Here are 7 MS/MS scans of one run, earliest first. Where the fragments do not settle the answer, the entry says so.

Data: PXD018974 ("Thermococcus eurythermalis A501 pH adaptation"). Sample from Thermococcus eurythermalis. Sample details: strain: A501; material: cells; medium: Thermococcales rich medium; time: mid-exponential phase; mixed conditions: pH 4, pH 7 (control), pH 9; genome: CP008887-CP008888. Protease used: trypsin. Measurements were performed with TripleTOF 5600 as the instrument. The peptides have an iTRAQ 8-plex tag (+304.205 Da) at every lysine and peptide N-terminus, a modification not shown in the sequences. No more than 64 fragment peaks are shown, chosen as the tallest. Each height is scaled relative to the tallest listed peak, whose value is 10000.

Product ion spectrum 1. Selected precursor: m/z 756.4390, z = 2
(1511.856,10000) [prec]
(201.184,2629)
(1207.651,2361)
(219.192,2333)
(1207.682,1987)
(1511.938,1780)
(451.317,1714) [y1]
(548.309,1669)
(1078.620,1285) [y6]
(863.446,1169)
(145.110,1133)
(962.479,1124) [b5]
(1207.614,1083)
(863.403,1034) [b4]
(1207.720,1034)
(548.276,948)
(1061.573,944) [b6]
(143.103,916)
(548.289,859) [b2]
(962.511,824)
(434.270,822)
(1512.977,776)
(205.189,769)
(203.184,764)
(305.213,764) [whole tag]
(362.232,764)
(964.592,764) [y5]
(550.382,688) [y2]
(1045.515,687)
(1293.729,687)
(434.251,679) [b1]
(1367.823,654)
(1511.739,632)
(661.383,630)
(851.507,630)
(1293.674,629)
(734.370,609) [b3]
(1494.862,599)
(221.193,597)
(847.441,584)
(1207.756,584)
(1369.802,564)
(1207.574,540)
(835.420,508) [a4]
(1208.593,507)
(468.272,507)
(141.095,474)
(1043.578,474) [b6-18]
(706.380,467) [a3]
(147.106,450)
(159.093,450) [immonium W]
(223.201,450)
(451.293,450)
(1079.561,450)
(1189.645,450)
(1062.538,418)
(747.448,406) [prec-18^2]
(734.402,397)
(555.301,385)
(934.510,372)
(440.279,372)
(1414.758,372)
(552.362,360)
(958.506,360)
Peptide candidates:
- ENWEVVK, probability 95%
Bonds covered: 6 of 6; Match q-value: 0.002; From protein: UPF0310 protein TEU_02245 (TEU_02245, A0A097QS09); Precursor neutral mass: 1510.863 Da

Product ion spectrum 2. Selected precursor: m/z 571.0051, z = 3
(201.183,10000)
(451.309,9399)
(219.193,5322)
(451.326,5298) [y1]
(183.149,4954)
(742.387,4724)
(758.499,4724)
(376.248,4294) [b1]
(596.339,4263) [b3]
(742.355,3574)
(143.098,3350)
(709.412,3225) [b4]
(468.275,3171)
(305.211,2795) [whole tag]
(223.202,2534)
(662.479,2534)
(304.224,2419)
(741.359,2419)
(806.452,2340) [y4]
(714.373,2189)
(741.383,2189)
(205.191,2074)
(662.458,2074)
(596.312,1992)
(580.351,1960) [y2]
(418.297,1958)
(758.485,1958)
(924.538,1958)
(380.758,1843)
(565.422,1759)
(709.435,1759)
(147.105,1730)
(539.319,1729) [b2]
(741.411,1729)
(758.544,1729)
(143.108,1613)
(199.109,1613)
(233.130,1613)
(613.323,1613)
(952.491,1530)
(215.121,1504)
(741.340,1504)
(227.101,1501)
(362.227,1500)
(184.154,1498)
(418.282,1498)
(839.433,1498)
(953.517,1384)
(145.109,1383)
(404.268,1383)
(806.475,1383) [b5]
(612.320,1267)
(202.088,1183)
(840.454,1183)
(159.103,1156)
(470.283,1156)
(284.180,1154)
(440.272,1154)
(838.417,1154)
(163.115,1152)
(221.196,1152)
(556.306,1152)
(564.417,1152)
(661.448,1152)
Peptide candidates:
- AYGLPVPEEK, probability 90%
Bonds covered: 8 of 9; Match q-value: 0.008; From protein: acetate--CoA ligase (ADP-forming) (TEU_11165, A0A097QWM3); Precursor neutral mass: 1709.993 Da

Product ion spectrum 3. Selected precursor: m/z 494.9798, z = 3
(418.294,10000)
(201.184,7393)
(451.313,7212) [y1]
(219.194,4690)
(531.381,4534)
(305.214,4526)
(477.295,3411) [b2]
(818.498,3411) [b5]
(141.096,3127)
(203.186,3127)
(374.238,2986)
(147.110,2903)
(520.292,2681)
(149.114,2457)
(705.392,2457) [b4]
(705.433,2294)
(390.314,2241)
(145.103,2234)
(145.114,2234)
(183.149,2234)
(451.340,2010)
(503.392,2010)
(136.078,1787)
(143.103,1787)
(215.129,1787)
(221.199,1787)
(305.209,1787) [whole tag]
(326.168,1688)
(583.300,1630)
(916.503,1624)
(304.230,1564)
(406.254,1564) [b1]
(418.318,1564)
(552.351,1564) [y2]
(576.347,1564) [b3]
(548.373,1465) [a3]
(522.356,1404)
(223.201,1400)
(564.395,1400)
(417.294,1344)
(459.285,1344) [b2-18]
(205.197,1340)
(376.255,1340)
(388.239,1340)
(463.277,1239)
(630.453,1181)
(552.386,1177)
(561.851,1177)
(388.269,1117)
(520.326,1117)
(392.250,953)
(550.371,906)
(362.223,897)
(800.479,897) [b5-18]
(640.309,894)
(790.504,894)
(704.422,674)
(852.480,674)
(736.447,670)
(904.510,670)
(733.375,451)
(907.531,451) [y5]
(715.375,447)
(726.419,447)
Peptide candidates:
- TAVELLTK, probability 95%
Bonds covered: 7 of 7; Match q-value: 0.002; From protein: Methyltransferase (TEU_00960, A0A097QRB5); Precursor neutral mass: 1481.918 Da

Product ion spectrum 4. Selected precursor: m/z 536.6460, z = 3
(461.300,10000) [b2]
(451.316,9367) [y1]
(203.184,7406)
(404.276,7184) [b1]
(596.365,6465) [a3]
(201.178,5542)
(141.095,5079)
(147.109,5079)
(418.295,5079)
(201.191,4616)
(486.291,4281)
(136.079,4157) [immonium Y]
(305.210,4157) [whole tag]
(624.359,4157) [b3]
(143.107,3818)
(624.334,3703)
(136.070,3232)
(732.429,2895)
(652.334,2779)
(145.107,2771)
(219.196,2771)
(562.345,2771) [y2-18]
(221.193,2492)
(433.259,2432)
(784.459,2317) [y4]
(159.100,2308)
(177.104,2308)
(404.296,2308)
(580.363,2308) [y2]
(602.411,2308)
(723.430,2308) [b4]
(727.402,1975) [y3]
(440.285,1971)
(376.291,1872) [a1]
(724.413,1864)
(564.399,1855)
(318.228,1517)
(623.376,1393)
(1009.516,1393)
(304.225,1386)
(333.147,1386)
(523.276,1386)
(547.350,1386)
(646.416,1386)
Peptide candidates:
- VGYVTGFEK, probability 98%
Bonds covered: 8 of 8; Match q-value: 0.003; From protein: histidinol-phosphate transaminase (TEU_09250, A0A097QVJ1); Precursor neutral mass: 1606.916 Da

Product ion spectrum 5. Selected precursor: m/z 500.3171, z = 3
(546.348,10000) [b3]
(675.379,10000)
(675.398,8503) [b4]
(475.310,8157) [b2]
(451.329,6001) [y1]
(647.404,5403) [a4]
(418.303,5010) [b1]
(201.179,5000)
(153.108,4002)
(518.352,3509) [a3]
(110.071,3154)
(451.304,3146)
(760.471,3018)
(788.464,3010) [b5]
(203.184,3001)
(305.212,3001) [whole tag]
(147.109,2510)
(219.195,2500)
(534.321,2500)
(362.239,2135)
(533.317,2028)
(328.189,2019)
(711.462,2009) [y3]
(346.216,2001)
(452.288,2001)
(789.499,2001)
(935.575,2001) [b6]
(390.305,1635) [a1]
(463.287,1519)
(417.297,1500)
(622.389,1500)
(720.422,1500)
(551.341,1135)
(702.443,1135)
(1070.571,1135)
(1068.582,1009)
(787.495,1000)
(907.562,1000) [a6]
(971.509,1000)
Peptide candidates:
- LGAEIFLK, probability 90%
Bonds covered: 7 of 7; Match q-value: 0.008; From protein: Radical SAM core domain-containing protein (TEU_01410, A0A097QRK0); Precursor neutral mass: 1497.929 Da

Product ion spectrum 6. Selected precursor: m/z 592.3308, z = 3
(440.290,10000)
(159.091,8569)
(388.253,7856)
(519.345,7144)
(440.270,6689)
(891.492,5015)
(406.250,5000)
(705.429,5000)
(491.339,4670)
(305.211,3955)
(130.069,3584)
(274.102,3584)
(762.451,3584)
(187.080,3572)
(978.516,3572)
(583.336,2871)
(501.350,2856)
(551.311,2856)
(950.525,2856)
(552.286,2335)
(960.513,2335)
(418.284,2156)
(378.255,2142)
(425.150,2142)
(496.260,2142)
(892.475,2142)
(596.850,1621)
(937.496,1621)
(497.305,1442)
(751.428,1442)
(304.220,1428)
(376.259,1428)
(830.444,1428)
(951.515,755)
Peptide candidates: no reliable match
Precursor neutral mass: 1773.971 Da

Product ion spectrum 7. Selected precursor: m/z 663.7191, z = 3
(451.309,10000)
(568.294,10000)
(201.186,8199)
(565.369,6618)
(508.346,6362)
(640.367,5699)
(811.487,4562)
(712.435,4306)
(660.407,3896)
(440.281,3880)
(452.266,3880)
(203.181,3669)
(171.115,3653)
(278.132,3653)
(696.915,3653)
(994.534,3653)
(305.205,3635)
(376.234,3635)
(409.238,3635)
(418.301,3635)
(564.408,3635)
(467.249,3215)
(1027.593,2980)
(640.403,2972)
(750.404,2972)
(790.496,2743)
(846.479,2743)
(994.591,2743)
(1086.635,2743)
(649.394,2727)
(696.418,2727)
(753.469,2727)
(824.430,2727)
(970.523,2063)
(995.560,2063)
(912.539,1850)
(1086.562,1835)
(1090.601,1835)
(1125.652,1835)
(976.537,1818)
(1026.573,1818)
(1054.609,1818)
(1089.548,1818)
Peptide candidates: no confident match
Precursor neutral mass: 1988.135 Da